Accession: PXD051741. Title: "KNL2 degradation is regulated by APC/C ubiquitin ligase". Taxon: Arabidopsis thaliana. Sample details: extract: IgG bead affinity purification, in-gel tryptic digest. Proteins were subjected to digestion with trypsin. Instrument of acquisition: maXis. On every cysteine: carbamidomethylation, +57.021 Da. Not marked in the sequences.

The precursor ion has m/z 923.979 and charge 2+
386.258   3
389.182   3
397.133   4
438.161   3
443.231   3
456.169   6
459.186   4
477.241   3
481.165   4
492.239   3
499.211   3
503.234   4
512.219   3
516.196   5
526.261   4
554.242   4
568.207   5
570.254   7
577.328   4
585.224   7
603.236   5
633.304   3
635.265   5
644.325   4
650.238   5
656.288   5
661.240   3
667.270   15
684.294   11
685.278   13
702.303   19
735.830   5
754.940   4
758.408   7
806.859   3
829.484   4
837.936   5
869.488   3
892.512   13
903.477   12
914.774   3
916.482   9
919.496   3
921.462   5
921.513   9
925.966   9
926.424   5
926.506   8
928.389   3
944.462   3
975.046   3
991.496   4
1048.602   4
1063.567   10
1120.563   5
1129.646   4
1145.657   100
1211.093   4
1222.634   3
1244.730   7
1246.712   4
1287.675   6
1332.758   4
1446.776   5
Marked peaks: y10 = 1145.657; b7 = 702.303; y7 = 892.512; b7-NH3 = 685.278; b7-H2O = 684.294; b6-H2O = 585.224; y11 = 1244.730; b6 = 603.236; y13 = 1446.776; y15++ = 837.936; y9 = 1048.602
Call: ATNNDSVPGVLYDLLQK - 0.90
Modified residues: none
Molecular formula: C81H131N21O28
Calculated mass: 1845.9472 Da
Backbone bonds with an ion: 6 of 16
Observed mass: 1845.943 Da
Stretches of unproven order: A1-T2, D5-S6, G9-V10, L11-K17